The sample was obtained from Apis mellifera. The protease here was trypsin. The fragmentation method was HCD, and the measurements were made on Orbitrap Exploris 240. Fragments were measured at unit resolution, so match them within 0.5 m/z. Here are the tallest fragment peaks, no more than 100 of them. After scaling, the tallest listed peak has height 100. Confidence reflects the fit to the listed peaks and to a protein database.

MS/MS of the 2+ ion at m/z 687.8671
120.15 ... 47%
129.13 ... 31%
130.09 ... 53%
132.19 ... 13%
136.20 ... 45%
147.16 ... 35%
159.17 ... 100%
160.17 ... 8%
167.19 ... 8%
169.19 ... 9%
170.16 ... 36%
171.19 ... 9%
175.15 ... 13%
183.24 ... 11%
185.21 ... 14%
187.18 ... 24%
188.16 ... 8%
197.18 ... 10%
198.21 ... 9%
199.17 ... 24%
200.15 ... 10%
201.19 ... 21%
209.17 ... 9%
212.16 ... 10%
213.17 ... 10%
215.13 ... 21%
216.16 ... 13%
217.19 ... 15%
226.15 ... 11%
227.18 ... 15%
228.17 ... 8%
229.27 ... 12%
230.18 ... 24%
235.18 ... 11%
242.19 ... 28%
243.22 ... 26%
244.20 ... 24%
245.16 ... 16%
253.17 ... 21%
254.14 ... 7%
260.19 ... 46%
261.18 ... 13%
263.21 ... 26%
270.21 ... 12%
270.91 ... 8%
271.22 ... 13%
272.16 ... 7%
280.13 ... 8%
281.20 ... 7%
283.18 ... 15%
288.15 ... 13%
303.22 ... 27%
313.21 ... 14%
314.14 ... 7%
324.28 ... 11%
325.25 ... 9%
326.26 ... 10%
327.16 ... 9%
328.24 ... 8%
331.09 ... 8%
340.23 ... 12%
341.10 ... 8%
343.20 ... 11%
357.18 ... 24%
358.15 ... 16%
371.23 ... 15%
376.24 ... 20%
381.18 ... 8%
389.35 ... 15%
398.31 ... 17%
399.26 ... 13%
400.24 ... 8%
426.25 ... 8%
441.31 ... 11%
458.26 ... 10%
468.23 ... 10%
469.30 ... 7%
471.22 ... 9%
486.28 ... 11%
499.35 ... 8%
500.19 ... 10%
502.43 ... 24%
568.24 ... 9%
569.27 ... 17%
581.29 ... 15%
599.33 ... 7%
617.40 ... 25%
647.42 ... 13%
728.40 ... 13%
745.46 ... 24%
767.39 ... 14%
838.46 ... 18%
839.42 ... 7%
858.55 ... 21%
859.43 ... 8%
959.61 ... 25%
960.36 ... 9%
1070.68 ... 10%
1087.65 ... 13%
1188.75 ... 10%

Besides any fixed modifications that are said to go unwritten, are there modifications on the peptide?
No reportable modification.

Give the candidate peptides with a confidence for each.
WTQTLQDLEIK (0.99)

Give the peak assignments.
129.13 y1-H2O, 130.09 y1-NH3, 147.16 y1, 242.19 y2-H2O, 260.19 a2 or y2, 270.21 b2-H2O, 288.15 b2, 371.23 y3-H2O, 389.35 y3, 398.31 b3-H2O, 499.35 b4-H2O, 500.19 b4-NH3, 502.43 y4, 599.33 y5-H2O, 617.40 y5, 728.40 y6-NH3, 745.46 y6, 858.55 y7, 859.43 y7 isotope, 959.61 y8, 1087.65 y9, 1188.75 y10

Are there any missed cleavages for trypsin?
No.

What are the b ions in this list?
b2.

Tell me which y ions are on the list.
y1, y3, y4, y5, y6, y7, y8, y9 and y10.